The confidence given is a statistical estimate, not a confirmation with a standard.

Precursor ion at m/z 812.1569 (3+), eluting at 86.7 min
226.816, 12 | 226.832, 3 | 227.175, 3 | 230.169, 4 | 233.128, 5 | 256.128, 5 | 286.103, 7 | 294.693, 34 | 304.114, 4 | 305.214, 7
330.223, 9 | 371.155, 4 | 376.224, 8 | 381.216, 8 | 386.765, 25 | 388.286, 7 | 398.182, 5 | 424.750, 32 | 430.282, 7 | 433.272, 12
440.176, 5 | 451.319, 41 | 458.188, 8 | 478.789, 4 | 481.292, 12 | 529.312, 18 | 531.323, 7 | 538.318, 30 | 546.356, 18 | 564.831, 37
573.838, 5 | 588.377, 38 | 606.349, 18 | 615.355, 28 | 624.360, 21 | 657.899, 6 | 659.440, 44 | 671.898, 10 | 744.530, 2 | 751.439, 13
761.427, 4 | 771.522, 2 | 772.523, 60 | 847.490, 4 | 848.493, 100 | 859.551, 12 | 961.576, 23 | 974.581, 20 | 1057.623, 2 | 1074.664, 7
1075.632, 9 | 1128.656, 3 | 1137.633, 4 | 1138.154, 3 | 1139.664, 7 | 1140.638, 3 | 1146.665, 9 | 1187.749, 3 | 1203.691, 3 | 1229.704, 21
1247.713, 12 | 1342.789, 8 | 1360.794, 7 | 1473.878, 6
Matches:
1. [TMTpro]-QLLISDTATLILPYHK[TMTpro]	about even, 60%
2. [TMTpro]-QLLISDTATIILPYHK[TMTpro]	less likely, 35%
The I/L forms fit the peaks equally well.
Labelled peaks, taking the likeliest candidate: 227.175 (internal LL) | 286.103 (internal SDT-H2O) | 294.693 (y2^2+) | 304.114 (internal SDT) | 305.214 (whole tag) | 376.224 (y3^2+) | 398.182 (internal PYH) | 424.750 (y4^2+) | 433.272 (b1) | 451.319 (y1) | 481.292 (y5^2+) | 546.356 (b2) | 588.377 (y2) | 659.440 (b3) | 671.898 (y9-NH3^2+) | 744.530 (a4) | 751.439 (y3) | 772.523 (b4) | 848.493 (y4) | 859.551 (b5) | 961.576 (y5) | 974.581 (b6) | 1057.623 (b7-H2O) | 1074.664 (y6) | 1075.632 (b7) | 1128.656 (b8-H2O) | 1146.665 (b8) | 1187.749 (y7) | 1229.704 (b9-H2O) | 1247.713 (b9) | 1342.789 (b10-H2O) | 1360.794 (b10) | 1473.878 (b11)

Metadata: Sample: Bdellovibrio bacteriovorus HD100. The sample: strain: HD100 and K-12 MG1655; material: cell pellet; genotype: wild type; medium: Ca/HEPES buffer. Enzymatic digestion was performed using trypsin. Spectra were acquired on Orbitrap Fusion Lumos.